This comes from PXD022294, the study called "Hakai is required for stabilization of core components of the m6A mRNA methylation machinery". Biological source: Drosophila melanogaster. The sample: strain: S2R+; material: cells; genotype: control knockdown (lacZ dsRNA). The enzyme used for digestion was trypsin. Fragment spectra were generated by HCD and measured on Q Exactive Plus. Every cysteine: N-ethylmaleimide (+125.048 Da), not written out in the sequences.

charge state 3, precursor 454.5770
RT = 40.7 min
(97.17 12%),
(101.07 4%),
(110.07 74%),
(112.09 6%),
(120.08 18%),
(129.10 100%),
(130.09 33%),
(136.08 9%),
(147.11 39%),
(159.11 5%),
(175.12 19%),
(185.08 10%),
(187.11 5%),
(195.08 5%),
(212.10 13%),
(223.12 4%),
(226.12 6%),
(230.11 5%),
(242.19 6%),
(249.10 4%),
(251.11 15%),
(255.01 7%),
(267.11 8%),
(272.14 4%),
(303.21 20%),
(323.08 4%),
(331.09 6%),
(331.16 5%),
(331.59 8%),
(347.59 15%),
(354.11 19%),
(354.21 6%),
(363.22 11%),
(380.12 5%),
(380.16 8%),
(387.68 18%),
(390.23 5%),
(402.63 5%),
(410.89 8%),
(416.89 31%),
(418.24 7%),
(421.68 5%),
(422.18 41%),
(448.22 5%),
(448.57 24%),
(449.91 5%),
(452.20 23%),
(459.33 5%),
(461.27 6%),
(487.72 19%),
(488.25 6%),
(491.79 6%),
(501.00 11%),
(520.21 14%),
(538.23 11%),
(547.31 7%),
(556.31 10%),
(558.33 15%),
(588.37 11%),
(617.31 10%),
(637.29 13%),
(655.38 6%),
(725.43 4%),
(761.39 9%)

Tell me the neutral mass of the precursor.
M = (m/z − 1.00728) × 3 = 1360.709 Da.

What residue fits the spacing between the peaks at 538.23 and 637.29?
A gap of 99.06 fits valine (V), residue mass 99.07.

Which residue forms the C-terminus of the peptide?
Residue: lysine (K).

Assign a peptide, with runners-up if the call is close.
(ac)-AHESAVHEALKK (confidence 0.99)

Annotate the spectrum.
{"H immonium": 110.07, "y(1)-H2O": 129.10, "y(1)-NH3": 130.09, "y(1)": 147.11, "a(2)": 223.12, "int. LK": 242.19, "int. HE-H2O": 249.10, "b(2)": 251.11, "int. HE": 267.11, "y(6)-H2O^2+": 354.21, "y(6)^2+": 363.22, "b(3)": 380.16, "b(7)^2+": 387.68, "y(11)^3+": 416.89, "p-H2O^3+": 448.57, "b(8)^2+": 452.20, "y(4)": 459.33, "b(9)^2+": 487.72, "y(9)^2+": 491.79, "b(5)-H2O": 520.21, "b(5)": 538.23, "y(10)-H2O^2+": 547.31, "y(10)^2+": 556.31, "y(5)": 588.37, "b(6)": 637.29, "y(6)": 725.43}